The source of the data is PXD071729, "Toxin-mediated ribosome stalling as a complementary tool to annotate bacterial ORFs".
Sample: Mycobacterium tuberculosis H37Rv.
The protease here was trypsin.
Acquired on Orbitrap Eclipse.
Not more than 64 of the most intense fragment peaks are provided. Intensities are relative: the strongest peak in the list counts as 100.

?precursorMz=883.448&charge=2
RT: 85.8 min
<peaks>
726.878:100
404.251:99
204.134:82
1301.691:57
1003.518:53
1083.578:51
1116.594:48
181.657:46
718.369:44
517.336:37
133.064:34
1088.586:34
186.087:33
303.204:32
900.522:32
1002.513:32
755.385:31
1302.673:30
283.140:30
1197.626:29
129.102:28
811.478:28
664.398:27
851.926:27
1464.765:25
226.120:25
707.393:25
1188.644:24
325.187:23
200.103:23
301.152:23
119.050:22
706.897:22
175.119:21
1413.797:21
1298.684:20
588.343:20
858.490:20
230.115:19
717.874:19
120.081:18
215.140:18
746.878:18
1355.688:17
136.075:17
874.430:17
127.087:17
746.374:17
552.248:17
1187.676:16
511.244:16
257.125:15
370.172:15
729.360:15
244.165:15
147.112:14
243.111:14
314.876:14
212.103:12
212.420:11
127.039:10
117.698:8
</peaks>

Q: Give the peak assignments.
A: 120.081 immonium F, 129.102 y1-H2O, 147.112 y1, 186.087 b2, 204.134 y2, 212.103 internal GPG, 215.140 internal IT, 226.120 internal AGP, 243.111 internal NAG, 257.125 b3, 283.140 internal AGPG, 303.204 y3, 370.172 internal PGTN, 404.251 y4, 517.336 y5, 552.248 b7-NH3, 664.398 y6, 717.874 y14-H2O²⁺, 718.369 y14-NH3²⁺, 726.878 y14²⁺, 746.374 y15-H2O²⁺, 746.878 y15-NH3²⁺, 755.385 y15²⁺, 811.478 y7, 874.430 precursor-H2O²⁺, 1083.578 y10, 1197.626 y11, 1298.684 y12, 1355.688 y13

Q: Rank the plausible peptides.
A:
#1 ANAGPGTNGSQFFITVGK (near certain)

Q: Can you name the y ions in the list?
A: y1, y2, y3, y4, y5, y6, y7, y10, y11, y12, y13, y14 and y15.